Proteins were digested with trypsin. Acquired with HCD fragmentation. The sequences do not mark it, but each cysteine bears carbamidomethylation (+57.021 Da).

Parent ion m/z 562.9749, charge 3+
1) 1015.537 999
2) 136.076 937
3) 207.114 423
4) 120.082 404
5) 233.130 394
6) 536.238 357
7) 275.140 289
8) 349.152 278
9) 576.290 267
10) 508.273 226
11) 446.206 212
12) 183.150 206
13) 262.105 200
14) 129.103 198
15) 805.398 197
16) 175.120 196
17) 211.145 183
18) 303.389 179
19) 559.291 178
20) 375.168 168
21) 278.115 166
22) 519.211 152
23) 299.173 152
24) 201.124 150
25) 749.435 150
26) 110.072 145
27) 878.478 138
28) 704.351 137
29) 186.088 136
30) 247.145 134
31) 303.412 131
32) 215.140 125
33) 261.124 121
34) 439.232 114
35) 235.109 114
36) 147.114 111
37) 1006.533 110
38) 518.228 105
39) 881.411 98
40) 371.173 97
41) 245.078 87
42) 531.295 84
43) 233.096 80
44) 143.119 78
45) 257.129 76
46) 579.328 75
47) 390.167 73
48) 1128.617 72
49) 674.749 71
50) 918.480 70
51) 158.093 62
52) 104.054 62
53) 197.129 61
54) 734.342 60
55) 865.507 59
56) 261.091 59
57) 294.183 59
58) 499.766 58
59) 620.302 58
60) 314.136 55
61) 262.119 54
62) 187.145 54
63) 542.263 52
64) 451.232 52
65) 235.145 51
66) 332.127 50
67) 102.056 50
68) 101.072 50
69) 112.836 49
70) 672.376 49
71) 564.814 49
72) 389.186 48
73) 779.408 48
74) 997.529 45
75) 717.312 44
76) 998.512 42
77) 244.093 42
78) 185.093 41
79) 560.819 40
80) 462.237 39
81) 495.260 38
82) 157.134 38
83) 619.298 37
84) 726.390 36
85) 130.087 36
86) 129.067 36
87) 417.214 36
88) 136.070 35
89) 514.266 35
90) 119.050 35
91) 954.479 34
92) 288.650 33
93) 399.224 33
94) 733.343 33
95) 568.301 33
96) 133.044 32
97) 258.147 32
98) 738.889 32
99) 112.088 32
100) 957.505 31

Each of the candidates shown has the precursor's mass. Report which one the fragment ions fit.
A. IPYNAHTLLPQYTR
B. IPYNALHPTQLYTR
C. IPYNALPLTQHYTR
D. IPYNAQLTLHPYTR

The answer is C. Matched b and y ions stand at 8 for A, 12 for B, 15 for C and 7 for D.

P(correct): 99%
Peak annotations: 101.072 is imm Q, 110.072 is imm H, 112.088 is imm R-NH3, 136.076 is imm Y, 158.093 is y1-NH3+, 175.120 is y1+, 183.150 is a2+, 211.145 is b2+, 288.650 is y4++, 299.173 is int NAL, 349.152 is int YNA, 375.168 is int PYN, 439.232 is y3+, 446.206 is int PYNA, 451.232 is y7-NH3++, 462.237 is int YNAL, 508.273 is y8++, 531.295 is a5+, 542.263 is b5-NH3+, 559.291 is b5+, 564.814 is y9++, 576.290 is y4+, 672.376 is b6+, 704.351 is y5+, 738.889 is y12++, 805.398 is y6+, 918.480 is y7+, 997.529 is y8-H2O+, 998.512 is y8-NH3+, 1015.537 is y8+, 1128.617 is y9+